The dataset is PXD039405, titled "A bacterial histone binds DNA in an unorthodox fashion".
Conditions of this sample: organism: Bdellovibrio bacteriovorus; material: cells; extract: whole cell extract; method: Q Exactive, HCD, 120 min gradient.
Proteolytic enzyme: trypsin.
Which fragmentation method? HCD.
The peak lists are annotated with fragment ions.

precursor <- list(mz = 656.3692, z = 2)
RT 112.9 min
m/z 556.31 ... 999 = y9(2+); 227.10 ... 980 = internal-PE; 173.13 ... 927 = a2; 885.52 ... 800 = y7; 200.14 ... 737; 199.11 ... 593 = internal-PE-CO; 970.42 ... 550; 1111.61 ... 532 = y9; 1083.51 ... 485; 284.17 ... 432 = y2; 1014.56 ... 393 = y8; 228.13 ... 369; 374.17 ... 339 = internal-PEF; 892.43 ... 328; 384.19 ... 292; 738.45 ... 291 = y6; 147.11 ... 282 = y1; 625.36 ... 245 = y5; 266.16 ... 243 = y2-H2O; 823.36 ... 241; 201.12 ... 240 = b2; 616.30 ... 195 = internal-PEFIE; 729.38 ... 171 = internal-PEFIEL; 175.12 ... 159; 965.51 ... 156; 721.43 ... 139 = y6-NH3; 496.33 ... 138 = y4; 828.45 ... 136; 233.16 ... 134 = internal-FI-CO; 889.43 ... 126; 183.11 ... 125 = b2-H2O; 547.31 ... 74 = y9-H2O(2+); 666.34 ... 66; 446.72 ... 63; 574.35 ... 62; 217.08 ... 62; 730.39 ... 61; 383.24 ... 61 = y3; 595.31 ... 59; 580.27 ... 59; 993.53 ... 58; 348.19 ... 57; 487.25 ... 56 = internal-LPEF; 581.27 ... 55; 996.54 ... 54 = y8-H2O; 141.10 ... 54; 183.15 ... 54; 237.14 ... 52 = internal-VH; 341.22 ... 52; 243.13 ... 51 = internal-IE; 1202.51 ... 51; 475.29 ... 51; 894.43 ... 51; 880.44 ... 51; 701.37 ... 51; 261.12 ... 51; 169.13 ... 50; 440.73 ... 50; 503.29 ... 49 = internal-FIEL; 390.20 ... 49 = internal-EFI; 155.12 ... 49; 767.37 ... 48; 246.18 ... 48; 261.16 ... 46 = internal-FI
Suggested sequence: SLPEFIELVHK
Estimated confidence: 99%
Modified residues: none
Calculated monoisotopic mass: 1310.7234 Da
Mass error: +0.3 ppm
Explained intensity: 64%
Backbone bonds with an ion: 9 of 10
Source protein: thymidine phosphorylase (B9G79_00445, A0A1Z3N3V4)
Protein positions: 137-147
Probably co-isolated: NIIFNEFEER, charge 2, m/z 655.82; its peaks: y1 175.12, b2 228.13, b3 341.22, y4 580.27, y6 823.36, y7 970.42, y8 1083.51